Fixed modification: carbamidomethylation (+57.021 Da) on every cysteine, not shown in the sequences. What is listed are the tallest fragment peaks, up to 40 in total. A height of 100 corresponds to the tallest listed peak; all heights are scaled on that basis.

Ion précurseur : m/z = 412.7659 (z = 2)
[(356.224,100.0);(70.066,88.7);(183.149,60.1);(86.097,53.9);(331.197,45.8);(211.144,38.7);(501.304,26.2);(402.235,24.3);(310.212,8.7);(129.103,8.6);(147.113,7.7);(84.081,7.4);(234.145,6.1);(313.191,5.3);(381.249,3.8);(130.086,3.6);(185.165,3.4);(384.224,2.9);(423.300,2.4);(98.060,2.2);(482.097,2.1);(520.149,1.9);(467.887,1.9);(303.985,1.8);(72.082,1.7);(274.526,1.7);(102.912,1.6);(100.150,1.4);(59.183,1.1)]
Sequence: LPLVAPSK
Confidence: 0.99
Competing matches: none found
Molecular formula: C39H69N9O10; Mass error: +0.6 ppm; Explained intensity: 96%; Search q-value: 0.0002; From protein: 4-hydroxy-tetrahydrodipicolinate synthase (dapA, O25657)
Annotated peaks:
y1 147.113
y2 234.145
y3 331.197
y4 402.235
y5 501.304
y7++ 356.224
b2 211.144
b4 423.300
y1-H2O 129.103
y1-NH3 130.086
y3-H2O 313.191
y4-H2O 384.224
a2 183.149
PLV internal 310.212
PLVA internal 381.249
imm. P 70.066
imm. V 72.082
imm. K-NH3 84.081
imm. L/I 86.097

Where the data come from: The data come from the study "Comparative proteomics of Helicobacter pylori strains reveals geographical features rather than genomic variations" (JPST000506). Sample conditions: organism: Helicobacter pylori. enzyme=trypsin.